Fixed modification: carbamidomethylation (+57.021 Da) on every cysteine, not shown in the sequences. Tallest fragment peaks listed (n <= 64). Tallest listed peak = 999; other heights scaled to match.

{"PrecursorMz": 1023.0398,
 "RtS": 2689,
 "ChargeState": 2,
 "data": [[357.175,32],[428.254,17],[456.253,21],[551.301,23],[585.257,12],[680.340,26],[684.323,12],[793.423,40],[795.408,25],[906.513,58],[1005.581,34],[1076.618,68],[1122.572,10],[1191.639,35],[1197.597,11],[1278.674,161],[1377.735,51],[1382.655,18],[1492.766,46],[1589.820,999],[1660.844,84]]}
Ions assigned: 1589.820 = y15; 1278.674 = y12; 1660.844 = y16; 1076.618 = y10; 906.513 = y8; 1377.735 = y13; 1492.766 = y14; 793.423 = y7; 1191.639 = y11; 1005.581 = y9; 357.175 = int. GDLA; 680.340 = y6; 795.408 = y15^2; 551.301 = y5; 456.253 = b5; 428.254 = a5; 585.257 = int. PDVSDA
Peptide call: VGDLAPDVSDAVLLETFAGR, almost certain, 99%
PTMs: none; Calculated mass: 2044.0477 Da; Mass error: +8.5 ppm; Explained intensity: 97%; Bond coverage: 12 of 19; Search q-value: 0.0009; Specificity: one end was not made by the enzyme; Residues the ladder does not order: V1-L4, T16-R20

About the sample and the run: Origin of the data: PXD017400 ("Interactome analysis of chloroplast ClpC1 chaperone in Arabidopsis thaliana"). This sample is of Arabidopsis thaliana origin. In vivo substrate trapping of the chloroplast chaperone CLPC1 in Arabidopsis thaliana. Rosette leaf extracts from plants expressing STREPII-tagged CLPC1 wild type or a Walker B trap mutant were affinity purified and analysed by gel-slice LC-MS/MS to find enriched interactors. Sample details: material: rosette leaf, StrepTactin affinity eluate. Digestion enzyme: trypsin. The experiment used Q Exactive as its mass spectrometer.